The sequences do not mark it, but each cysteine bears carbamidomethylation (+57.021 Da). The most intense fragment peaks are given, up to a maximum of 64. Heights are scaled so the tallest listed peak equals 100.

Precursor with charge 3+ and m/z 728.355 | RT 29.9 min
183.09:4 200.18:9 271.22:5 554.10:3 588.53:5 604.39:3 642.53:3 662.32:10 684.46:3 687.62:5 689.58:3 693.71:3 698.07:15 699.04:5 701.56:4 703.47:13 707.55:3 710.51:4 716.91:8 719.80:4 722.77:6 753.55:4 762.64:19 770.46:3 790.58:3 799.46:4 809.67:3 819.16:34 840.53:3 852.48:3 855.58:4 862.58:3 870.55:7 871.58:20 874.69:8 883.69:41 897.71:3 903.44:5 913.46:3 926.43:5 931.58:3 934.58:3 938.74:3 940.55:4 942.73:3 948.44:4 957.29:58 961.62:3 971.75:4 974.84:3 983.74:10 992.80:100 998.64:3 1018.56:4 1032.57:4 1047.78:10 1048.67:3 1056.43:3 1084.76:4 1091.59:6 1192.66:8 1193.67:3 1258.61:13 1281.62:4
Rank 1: AQAFELEAFSRDDQGKGASR, secure, 99%
Mods: none
Calculated mass: 2182.0403 Da
Matched intensity: 60%
Bond coverage: 9 of 19
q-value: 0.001
Precursor neutral mass: 2182.043 Da
Fragment matches: 183.09 = b2-NH3, 200.18 = b2, 271.22 = b3, 662.32 = y12 2+ or y18 3+, 698.07 = y13 2+, 703.47 = y7, 762.64 = y14 2+, 819.16 = y15 2+, 883.69 = y16 2+, 897.71 = b16 2+, 957.29 = y17 2+, 961.62 = b18 2+, 983.74 = y18-H2O 2+, 992.80 = y18 2+, 1047.78 = y19-H2O 2+

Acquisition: Cell pellet bead-beaten in RIPA buffer; proteins separated on 3-8% Tris-acetate gel, silver-stained, sliced by size range, reduced, alkylated, trypsin-digested in gel; nanoLC-MS/MS on Orbitrap Fusion Lumos. Recorded for this sample: run type: fraction series; organism: Candidatus Nanohaloarchaeum antarcticus with Halorubrum lacusprofundi (enrichment co-culture); material: cells (whole cell protein extract); extract: SDS-PAGE gel slice, in-gel trypsin digest; fraction: gel slice below 52 kDa. Digestion was done with trypsin. What were the spectra measured on? Orbitrap Fusion Lumos. Fragment tolerance: 0.5 m/z.